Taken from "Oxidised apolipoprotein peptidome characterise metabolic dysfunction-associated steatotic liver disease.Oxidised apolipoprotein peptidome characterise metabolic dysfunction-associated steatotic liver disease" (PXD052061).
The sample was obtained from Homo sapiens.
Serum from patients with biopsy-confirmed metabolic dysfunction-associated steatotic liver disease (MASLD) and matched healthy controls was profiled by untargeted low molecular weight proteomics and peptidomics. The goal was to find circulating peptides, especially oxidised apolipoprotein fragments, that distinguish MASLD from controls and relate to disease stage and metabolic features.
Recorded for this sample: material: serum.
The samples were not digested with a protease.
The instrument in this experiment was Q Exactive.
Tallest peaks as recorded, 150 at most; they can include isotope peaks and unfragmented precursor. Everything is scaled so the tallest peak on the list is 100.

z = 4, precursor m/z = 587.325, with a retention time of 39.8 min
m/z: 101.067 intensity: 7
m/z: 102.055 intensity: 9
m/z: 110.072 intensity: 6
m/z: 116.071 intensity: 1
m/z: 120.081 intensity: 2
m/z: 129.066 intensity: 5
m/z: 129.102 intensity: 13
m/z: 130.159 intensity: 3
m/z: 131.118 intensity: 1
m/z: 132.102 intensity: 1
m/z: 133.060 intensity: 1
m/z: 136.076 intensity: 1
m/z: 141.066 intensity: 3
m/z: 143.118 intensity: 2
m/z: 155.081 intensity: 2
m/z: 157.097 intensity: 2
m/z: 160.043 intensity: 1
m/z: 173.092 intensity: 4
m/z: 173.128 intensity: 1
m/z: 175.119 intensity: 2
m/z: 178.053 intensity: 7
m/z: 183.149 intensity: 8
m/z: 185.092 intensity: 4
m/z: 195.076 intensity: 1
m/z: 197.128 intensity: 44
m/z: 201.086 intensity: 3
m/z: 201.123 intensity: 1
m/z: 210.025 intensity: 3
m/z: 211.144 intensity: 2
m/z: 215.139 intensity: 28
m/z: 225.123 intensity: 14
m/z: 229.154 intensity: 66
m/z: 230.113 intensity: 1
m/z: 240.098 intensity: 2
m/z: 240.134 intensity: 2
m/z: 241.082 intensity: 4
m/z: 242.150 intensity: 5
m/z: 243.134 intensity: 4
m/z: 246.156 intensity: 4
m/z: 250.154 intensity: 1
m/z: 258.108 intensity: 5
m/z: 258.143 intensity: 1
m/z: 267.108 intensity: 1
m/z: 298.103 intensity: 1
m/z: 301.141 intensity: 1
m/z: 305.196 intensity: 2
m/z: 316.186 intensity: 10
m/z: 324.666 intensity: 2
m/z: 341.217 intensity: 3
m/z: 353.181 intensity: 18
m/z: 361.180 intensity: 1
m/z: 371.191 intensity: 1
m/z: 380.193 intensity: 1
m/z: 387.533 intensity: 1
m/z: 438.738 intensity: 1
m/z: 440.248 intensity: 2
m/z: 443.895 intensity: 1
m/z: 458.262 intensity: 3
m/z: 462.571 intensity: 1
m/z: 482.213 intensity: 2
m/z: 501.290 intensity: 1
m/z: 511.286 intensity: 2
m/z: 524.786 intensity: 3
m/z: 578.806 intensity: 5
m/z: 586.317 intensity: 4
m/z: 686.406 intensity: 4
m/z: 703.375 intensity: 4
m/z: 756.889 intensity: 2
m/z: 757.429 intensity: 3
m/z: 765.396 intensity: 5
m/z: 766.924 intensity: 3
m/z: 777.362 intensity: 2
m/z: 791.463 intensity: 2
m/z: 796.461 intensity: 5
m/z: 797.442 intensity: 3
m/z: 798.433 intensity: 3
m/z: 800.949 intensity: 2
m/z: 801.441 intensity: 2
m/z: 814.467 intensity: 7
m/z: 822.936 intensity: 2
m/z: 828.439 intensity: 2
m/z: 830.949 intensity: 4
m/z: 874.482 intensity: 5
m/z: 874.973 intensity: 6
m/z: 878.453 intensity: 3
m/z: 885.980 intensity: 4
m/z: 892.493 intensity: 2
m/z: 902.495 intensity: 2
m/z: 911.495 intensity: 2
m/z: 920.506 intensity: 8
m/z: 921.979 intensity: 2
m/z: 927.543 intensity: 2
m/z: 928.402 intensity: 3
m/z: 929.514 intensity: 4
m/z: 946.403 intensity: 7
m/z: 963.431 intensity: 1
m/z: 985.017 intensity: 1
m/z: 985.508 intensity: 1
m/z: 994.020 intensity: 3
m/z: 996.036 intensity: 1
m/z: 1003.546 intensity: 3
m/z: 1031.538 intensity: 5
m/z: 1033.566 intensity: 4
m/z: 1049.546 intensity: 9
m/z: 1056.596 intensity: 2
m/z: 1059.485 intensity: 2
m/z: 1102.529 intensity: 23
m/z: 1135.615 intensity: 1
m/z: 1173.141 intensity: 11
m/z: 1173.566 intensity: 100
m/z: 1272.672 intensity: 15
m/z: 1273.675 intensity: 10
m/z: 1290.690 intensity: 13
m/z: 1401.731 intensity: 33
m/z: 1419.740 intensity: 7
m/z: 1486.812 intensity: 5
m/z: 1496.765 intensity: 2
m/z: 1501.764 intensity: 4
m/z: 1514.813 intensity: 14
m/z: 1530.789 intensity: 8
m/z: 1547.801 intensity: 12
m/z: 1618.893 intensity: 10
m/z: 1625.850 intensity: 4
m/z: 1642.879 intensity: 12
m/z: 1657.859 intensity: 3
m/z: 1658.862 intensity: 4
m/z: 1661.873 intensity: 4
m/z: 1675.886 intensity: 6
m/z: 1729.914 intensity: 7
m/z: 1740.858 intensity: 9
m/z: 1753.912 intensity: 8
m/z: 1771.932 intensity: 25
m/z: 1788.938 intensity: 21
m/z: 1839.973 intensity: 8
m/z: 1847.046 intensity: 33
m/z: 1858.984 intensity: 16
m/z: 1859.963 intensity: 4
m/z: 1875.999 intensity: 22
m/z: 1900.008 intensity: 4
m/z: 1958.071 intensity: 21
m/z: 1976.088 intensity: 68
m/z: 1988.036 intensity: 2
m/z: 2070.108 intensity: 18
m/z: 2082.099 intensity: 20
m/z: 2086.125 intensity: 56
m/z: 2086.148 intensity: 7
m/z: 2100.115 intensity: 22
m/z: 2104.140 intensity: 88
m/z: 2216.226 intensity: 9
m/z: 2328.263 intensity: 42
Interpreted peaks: 102.055 is a1 | 110.072 is immonium H | 129.066 is internal GA | 132.102 is y1 | 157.097 is internal SP-CO | 173.128 is internal LS-CO | 185.092 is internal SP | 201.123 is internal LS | 211.144 is y2-H2O | 215.139 is a2 | 225.123 is b2-H2O | 229.154 is y2 | 230.113 is internal QE-CO | 240.098 is internal QE-H2O | 240.134 is internal EK-H2O | 242.150 is internal LQ | 243.134 is b2 | 258.108 is internal QE | 258.143 is internal EK | 267.108 is internal HE | 316.186 is y3 | 353.181 is b3-H2O | 371.191 is b3 | 380.193 is internal LHE | 458.262 is internal EKLS | 686.406 is y6 | 796.461 is y7-H2O | 797.442 is y7-NH3 | 814.467 is y7 | 927.543 is y8 | 1056.596 is y9 | 1135.615 is b10-H2O | 1272.672 is b11-H2O | 1273.675 is b11-H2O isotope | 1290.690 is b11 | 1401.731 is b12-H2O | 1419.740 is b12 | 1514.813 is b13-H2O | 1847.046 is y16 | 1900.008 is b16-H2O | 1958.071 is y17-H2O | 1976.088 is y17 | 2086.148 is y18-H2O | 2100.115 is b18-H2O | 2104.140 is y18
Leading candidate: ELQEGARQKLHELQEKLSPL (90%)
Modified residues: none
Elemental formula: C102H172N30O33
Bond coverage: 10 of 19
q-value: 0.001
Protein: Apolipoprotein A-I (APOA1, P02647)
Species: Homo sapiens
Precursor neutral mass: 2345.271 Da
Order not fixed by the main ion series: E1-L2, G5-H11, E15-L17